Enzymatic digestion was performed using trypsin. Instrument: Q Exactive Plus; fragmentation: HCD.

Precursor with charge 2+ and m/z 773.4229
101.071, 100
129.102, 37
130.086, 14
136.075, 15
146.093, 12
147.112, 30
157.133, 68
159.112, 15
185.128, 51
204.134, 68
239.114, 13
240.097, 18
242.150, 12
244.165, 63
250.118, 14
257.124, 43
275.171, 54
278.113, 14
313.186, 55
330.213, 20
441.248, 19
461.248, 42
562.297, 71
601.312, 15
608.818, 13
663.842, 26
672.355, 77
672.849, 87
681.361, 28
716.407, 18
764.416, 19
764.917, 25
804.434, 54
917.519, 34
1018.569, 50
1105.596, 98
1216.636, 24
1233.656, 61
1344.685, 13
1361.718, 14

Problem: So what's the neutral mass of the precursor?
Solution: 1544.831 Da [(m/z − 1.00728) × 2].

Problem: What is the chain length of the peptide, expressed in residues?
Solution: Residue count: 13.

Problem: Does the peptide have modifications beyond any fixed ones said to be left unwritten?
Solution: Yes, the peptide bears a diglycine remnant of ubiquitin on K8.

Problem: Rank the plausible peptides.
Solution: ALQQSTLK(gg)TWAGK
Estimated probability: 0.99

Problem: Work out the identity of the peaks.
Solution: 101.07 imm. Q; 129.10 y1-H2O; 130.09 y1-NH3; 147.11 y1; 157.13 a2; 185.13 b2; 204.13 y2; 242.15 internal LQ; 257.12 internal QQ; 275.17 y3; 313.19 b3; 441.25 b4; 461.25 y4; 562.30 y5; 601.31 internal K(gg)TWA; 608.82 y10-NH3 2+; 672.36 y11-H2O 2+; 672.85 y11-NH3 2+; 681.36 y11 2+; 764.42 precursor-H2O 2+; 764.92 precursor-H2O 2+ 13C; 804.43 y6; 917.52 y7; 1018.57 y8; 1105.60 y9; 1216.64 y10-NH3; 1233.66 y10; 1344.69 y11-NH3; 1361.72 y11

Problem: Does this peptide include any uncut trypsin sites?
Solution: Zero missed sites.

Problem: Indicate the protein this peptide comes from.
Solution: Fructose-bisphosphate aldolase 8, cytosolic (FBA8, Q9LF98), residues 299 to 311 (other genes whose proteins hold it: 3).

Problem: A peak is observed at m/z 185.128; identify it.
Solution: That peak, m/z 185.128, is b2: the first 2 residues (AL), charge 1+.